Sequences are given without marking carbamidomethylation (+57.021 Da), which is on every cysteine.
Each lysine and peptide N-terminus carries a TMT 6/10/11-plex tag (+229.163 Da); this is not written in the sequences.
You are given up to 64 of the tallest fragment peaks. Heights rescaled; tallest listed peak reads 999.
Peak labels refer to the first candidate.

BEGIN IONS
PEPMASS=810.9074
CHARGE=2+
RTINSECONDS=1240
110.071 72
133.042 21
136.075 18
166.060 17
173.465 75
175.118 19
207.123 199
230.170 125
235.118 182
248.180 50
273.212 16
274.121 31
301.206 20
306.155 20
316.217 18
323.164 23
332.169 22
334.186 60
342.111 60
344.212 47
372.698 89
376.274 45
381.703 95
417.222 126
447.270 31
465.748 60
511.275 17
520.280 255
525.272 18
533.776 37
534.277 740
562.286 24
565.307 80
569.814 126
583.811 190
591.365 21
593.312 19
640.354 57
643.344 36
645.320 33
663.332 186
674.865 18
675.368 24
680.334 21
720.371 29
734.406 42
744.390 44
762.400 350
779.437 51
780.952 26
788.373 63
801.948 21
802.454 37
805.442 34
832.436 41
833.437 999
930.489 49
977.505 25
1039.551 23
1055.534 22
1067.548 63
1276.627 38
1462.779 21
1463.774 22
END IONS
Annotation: 342.111: y2 | 788.373: y6 | 301.206: b1 | 562.286: b3 | 663.332: b4 | 762.400: b5 | 833.437: b6 | 930.489: b7 | 1067.548: b8 | 534.277: b8(2+) | 583.811: b9(2+) | 640.354: b10(2+) | 720.371: b11(2+) | 645.320: b4-H2O | 744.390: b5-H2O | 525.272: b8-H2O(2+) | 273.212: a1 | 734.406: a5 | 805.442: a6 | 1039.551: a8 | 207.123: int(PH-CO) | 235.118: int(PH) | 274.121: int(LC) | 306.155: int(APH) | 334.186: int(PHV) | 447.270: int(PHVL) | 110.071: immonium H | 133.042: immonium C(cam) | 136.075: immonium Y | 230.170: intact tag
Possible identities:
1) ACTTVAPHVLCY, probability 99%
PTMs: only the fixed ones
Error: -0.0 ppm
Intensity explained: 70%
Cleavages seen: 10 of 11
Protein match: Glucoamylase (CTHT_0002240, G0RZA2)
Residues: 279-290
Order taken from the database: C2-T3

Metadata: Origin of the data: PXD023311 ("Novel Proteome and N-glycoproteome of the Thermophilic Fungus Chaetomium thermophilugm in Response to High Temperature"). Taxon: Thermochaetoides thermophila. Cleavage enzyme: trypsin. Instrument: Q Exactive Plus; fragmentation: HCD.